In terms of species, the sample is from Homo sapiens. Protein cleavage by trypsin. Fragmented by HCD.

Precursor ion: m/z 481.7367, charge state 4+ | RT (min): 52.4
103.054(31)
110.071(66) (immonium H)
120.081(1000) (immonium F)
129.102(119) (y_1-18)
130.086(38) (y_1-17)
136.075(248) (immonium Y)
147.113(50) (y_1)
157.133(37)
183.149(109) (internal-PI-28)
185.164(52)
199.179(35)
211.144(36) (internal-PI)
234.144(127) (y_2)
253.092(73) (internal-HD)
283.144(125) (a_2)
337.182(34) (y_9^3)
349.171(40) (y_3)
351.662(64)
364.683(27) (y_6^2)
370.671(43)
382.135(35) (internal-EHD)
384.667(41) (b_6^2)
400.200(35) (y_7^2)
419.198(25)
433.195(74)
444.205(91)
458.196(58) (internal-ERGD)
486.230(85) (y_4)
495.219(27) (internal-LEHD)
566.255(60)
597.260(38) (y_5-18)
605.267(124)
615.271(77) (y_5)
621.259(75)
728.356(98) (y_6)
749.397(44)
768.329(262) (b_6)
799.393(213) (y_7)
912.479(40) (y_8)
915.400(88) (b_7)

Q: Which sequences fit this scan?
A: FYERGDFPIALEHDSK
Confidence: 99%

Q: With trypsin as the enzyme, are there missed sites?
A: 1 left uncut: after R4.

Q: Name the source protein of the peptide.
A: Parkin coregulated gene protein (PACRG, Q96M98), residues 75 to 90.

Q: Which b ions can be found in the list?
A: b6 and b7.